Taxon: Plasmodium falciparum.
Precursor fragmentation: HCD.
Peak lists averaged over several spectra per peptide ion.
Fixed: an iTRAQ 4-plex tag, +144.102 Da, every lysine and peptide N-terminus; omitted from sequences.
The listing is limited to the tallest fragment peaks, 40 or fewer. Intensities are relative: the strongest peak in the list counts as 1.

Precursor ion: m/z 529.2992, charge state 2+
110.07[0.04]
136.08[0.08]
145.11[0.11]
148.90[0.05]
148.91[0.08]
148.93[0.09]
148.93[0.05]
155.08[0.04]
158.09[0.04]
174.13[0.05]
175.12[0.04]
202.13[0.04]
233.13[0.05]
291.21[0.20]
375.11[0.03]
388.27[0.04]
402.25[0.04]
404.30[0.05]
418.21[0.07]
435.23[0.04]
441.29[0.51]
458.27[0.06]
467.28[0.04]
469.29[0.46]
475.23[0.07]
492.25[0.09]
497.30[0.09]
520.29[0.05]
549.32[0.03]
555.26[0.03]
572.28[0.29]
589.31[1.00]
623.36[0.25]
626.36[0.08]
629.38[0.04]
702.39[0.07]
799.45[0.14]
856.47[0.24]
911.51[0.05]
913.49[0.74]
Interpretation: GGPLPGPYR 99%
Chemical formula: C46[13C]3H76N13[15N]O12 | Matched intensity: 66% | Bonds covered: 7 of 8 | Order not fixed by the main ion series: P7-Y8
Matched peaks:
110.07[0.04] (n/a)
136.08[0.08] (imm. Y)
145.11[0.11] (whole tag)
148.90[0.05] (n/a)
148.91[0.08] (n/a)
148.93[0.09] (n/a)
148.93[0.05] (n/a)
155.08[0.04] (internal GP)
158.09[0.04] (y_1-NH3)
174.13[0.05] (a_1)
175.12[0.04] (y_1)
202.13[0.04] (b_1)
233.13[0.05] (n/a)
291.21[0.20] (n/a)
375.11[0.03] (n/a)
388.27[0.04] (n/a)
402.25[0.04] (n/a)
404.30[0.05] (n/a)
418.21[0.07] (y_3-NH3)
435.23[0.04] (y_3)
441.29[0.51] (a_4)
458.27[0.06] (n/a)
467.28[0.04] (n/a)
469.29[0.46] (b_4)
475.23[0.07] (y_4-NH3)
492.25[0.09] (y_4)
497.30[0.09] (n/a)
520.29[0.05] (parent-H2O++)
549.32[0.03] (n/a)
555.26[0.03] (n/a)
572.28[0.29] (y_5-NH3)
589.31[1.00] (y_5)
623.36[0.25] (b_6)
626.36[0.08] (n/a)
629.38[0.04] (n/a)
702.39[0.07] (y_6)
799.45[0.14] (y_7)
856.47[0.24] (y_8)
911.51[0.05] (n/a)
913.49[0.74] (n/a)